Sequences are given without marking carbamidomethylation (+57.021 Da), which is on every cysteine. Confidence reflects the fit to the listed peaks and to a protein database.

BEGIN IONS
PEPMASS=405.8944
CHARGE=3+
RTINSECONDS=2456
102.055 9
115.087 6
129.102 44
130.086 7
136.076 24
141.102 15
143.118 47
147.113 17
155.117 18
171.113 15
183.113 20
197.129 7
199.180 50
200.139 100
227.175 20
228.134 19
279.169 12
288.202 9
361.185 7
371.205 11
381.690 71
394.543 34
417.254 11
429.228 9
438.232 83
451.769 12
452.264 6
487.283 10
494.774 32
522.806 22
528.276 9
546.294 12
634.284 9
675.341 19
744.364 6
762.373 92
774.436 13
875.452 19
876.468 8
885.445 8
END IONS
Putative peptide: NIILSEENRK
Chance of being right: 99%
Could also be: nothing close
Modified residues: none; Elemental formula: C51H90N16O18; Monoisotopic mass: 1214.6619 Da; Precursor error: -0.4 ppm; Bond coverage: 7 of 9; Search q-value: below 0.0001; Stretches of unproven order: N1-I2, N8-R9
Marked peaks:
102.055: imm(E)
129.102: y(1)-H2O
130.086: y(1)-NH3
147.113: y(1)
199.180: int II-CO
200.139: a(2)
227.175: int II
228.134: b(2)
381.690: y(6)^2+
417.254: y(3)
429.228: y(7)-H2O^2+
438.232: y(7)^2+
494.774: y(8)^2+
546.294: y(4)
675.341: y(5)
744.364: y(6)-H2O
762.373: y(6)
875.452: y(7)

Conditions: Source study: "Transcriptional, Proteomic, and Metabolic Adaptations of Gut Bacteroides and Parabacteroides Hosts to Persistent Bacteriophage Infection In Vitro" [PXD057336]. Proteolytic enzyme: trypsin. Mass spectrometer: Orbitrap Exploris 480. Fragmentation method: HCD.